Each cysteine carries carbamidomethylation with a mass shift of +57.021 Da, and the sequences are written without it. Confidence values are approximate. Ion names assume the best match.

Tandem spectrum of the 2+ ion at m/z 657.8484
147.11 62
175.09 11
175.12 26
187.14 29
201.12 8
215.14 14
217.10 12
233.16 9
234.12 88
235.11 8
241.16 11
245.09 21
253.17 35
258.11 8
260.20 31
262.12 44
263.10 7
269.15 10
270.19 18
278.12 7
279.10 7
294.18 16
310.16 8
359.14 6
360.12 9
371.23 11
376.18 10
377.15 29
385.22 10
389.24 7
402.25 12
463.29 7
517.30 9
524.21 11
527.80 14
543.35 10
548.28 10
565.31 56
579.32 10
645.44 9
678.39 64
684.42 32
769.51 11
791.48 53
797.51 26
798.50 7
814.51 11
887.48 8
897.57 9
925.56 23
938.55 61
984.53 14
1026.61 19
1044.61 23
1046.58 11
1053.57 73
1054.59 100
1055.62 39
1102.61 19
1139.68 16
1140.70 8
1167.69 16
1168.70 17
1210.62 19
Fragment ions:
175.12: y1
234.12: a2
235.11: int(FD-CO)
245.09: b2-NH3
262.12: b2
263.10: int(FD)
270.19: y2-H2O
359.14: b3-H2O
360.12: b3-NH3
376.18: int(DFL)
377.15: b3
385.22: y3-NH3
402.25: y3
524.21: b4
548.28: y4-NH3
565.31: y4
678.39: y5
791.48: y6
938.55: y7
1053.57: y8
Possible peptides: {"NFDFLIYNLR": 0.99}
Monoisotopic mass: 1313.6768 Da
Explained intensity: 44%
Backbone bonds with an ion: 7 of 9
Precursor neutral mass: 1313.682 Da
Residues whose order the peaks leave open: N1-F2, N8-L9

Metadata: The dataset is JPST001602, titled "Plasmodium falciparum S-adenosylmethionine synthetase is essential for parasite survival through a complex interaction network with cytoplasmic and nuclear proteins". The study characterises S-adenosylmethionine synthetase (PfSAMS) of Plasmodium falciparum with a conditional knockdown and proximity-dependent biotin identification (BioID). Parasite lines expressing PfSAMS fused to GFP-BirA were biotin-labelled, and biotinylated proteins from schizonts or gametocytes were enriched on streptavidin and compared with controls to define the PfSAMS interaction network. Sample details: organism: Plasmodium falciparum; strain: NF54; extract: streptavidin pull-down of biotinylated proteins; method: nanoLC-MS/MS Orbitrap Exploris 480 DDA positive mode. The proteins underwent trypsin digestion. The data were collected using HCD fragmentation.